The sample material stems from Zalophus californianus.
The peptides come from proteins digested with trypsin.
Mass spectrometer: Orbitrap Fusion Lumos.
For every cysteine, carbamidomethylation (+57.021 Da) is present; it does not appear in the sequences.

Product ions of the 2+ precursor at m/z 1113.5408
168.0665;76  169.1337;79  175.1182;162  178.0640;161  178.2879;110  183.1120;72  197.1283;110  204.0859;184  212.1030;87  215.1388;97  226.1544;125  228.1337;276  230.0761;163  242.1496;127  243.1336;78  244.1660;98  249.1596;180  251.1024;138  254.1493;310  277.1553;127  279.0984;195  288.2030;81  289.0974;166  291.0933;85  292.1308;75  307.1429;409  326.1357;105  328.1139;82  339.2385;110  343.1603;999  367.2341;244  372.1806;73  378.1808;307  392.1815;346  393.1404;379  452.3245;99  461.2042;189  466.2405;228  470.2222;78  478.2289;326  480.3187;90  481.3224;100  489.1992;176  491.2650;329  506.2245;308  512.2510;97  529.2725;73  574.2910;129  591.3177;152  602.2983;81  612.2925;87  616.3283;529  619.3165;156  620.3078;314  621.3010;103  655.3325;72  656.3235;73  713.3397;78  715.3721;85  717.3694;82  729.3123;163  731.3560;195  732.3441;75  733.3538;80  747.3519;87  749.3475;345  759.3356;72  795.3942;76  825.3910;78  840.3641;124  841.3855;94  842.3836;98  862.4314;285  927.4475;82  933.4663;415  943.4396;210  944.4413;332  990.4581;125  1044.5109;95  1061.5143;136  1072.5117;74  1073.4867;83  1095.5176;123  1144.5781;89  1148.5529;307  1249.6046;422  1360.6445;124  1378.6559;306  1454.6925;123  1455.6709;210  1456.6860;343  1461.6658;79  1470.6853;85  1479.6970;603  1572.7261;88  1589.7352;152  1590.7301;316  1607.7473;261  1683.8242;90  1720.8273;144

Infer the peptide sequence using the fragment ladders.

The 2+ precursor at m/z 1113.5408 corresponds to a neutral mass of 2225.067 Da.

Stepping through the y ions from the C-terminus, beginning from water plus a proton (19.018):
y2 307.1429: +288.1251 = a gap consistent with C(+57.02) + K
y3 378.1808: +71.0379 = A
y4 491.2650: +113.0842 = L/I
y5 620.3078: +129.0428 = E
y6 749.3475: +129.0397 = E
y7 862.4314: +113.0839 = L/I
y8 933.4663: +71.0349 = A
y9 1061.5143: +128.0480 = Q
y10 1148.5529: +87.0386 = S
y11 1249.6046: +101.0517 = T
y12 1378.6559: +129.0513 = E
y13 1479.6970: +101.0411 = T
y14 1607.7473: +128.0503 = Q
y15 1720.8273: +113.0800 = L/I
From the last y ion to the intact peptide (MH+): 505.25 = a gap of unknown composition

Here is the b series, read from the N-terminus and starting from a proton (1.007):
b2 228.1337: +227.1264 = a gap consistent with A + R, or L/I + N, or Q + V
b3 343.1603: +115.0266 = D
b4 506.2245: +163.0642 = Y
b5 619.3165: +113.0920 = L/I

The steps fix <227.1264>DYLQTETSQALEELA<288.1251>, where a mass stands for residues that they leave open. I and L are not distinguished.

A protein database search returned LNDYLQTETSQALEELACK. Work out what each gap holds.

Gap 227.1264 -> LN (227.127)
Gap 288.1251 -> C[Carbamidomethyl]K (288.126)
Total: 2225.052 Da calculated, 2225.067 Da from the precursor.

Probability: 99%
Ion assignments: 307.1429 [y2], 378.1808 [y3], 491.2650 [y4], 620.3078 [y5], 749.3475 [y6], 862.4314 [y7], 933.4663 [y8], 1061.5143 [y9], 1148.5529 [y10], 1249.6046 [y11], 1378.6559 [y12], 1479.6970 [y13], 1607.7473 [y14], 1720.8273 [y15], 228.1337 [b2], 343.1603 [b3], 506.2245 [b4], 619.3165 [b5], 602.2983 [y5-H2O], 1044.5109 [y9-NH3], 1360.6445 [y12-H2O], 1461.6658 [y13-H2O], 731.3560 [y13-H2O++], 1590.7301 [y14-NH3], 326.1357 [b3-NH3], 489.1992 [b4-NH3], 1589.7352 [b14-NH3], 478.2289 [a4], 215.1388 [int. LE-CO], 230.0761 [int. ND], 242.1496 [int. LQ], 243.1336 [int. LE], 249.1596 [int. YL-CO], 251.1024 [int. DY-CO], 277.1553 [int. YL], 279.0984 [int. DY], 392.1815 [int. DYL], 393.1404 [int. NDY]